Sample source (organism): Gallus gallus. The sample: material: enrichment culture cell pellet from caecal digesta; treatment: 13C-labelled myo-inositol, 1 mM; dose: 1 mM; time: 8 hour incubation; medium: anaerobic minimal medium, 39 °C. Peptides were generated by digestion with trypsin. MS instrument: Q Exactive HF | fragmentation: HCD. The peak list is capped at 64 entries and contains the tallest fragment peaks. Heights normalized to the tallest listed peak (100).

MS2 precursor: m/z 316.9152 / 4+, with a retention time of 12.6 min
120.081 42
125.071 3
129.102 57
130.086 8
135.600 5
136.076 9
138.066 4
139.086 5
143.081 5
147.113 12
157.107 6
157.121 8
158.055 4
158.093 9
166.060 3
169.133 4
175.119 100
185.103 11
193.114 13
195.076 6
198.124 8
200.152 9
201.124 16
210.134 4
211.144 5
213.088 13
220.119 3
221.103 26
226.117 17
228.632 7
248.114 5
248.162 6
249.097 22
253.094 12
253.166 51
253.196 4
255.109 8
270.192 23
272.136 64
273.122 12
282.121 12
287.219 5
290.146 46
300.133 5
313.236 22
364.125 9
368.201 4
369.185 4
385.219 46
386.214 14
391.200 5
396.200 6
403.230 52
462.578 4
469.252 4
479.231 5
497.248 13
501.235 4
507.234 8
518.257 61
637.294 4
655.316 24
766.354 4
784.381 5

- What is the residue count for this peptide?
  It contains 10 residues.

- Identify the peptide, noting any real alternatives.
  - LRDPQHDLDR - near certain

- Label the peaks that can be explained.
  135.600 = b2++, 157.107 = y1-H2O+, 158.093 = y1-NH3+, 175.119 = y1+, 193.114 = b3++, 198.124 = int PQ-CO, 213.088 = int DP, 226.117 = int PQ, 253.094 = int HD, 253.166 = b2-NH3+, 270.192 = b2+, 272.136 = y2-H2O+, 273.122 = y2-NH3+, 290.146 = y2+, 369.185 = int RDP, 385.219 = b3+, 403.230 = y3+, 497.248 = int RDPQ, 501.235 = y4-NH3+, 518.257 = y4+, 655.316 = y5+, 766.354 = y6-NH3+

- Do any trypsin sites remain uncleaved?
  1 in total, after R2.

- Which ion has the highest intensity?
  m/z 175.119, ion y1+, the last residue (R), charge 1+.

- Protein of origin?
  Cytochrome b-c1 complex subunit Rieske, mitochondrial (UQCRFS1, Q5ZLR5), residues 193 to 202.

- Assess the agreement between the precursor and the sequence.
  Referenced to the computed m/z of 316.9153, the error is -0.2 ppm.